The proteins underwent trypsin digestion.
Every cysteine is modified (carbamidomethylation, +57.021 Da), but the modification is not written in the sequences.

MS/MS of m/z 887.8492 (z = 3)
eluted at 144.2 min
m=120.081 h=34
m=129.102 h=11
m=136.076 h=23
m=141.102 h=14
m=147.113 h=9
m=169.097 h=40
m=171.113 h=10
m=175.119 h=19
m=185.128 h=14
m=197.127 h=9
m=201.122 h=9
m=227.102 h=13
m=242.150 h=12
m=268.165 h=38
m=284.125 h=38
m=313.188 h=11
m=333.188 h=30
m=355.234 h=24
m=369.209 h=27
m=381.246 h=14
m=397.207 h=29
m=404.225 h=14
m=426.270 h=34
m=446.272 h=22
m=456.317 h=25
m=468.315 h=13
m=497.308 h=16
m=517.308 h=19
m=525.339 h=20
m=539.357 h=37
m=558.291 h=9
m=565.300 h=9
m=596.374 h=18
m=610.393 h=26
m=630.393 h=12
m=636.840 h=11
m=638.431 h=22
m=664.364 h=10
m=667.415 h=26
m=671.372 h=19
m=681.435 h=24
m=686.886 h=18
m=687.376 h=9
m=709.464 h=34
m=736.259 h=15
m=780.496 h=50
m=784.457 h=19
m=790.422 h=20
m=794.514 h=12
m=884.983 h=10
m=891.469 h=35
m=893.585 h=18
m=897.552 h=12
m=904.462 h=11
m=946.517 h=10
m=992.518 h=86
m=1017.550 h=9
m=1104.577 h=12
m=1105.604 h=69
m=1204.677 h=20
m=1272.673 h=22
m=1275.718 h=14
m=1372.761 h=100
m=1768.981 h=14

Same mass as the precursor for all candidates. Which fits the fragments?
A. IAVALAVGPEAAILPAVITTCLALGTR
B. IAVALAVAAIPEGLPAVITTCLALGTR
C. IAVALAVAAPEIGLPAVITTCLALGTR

Chosen: B (IAVALAVAAIPEGLPAVITTCLALGTR).

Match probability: 99%
Peak assignments:
  141.10 int PA-CO
  169.10 int PA
  171.11 int AV
  175.12 y1
  185.13 b2
  227.10 int PE
  242.15 int AVA
  268.17 int GLP
  284.13 int PEG
  313.19 int AVAA
  333.19 y3
  355.23 b4
  381.25 int LPAV
  397.21 int IPEG
  446.27 y4
  468.32 b5
  517.31 y5
  539.36 b6
  565.30 int PEGLPA
  630.39 y6
  638.43 b7
  686.89 y13 2+
  709.46 b8
  780.50 b9
  790.42 y7
  884.98 y17 2+
  891.47 y8
  893.59 b10
  992.52 y9
  1105.60 y10
  1204.68 y11
  1275.72 y12
  1372.76 y13
  1768.98 y17
Likely co-fragmented peptide: LPAFELLIPFSCEDLSSLGSTPASLCQLVTQR (4+, m/z 888.20): y3 404.23, b5 558.29, b6 671.37, b7 784.46, y7 904.46, y8 1017.55, y9 1104.58, y11 1272.67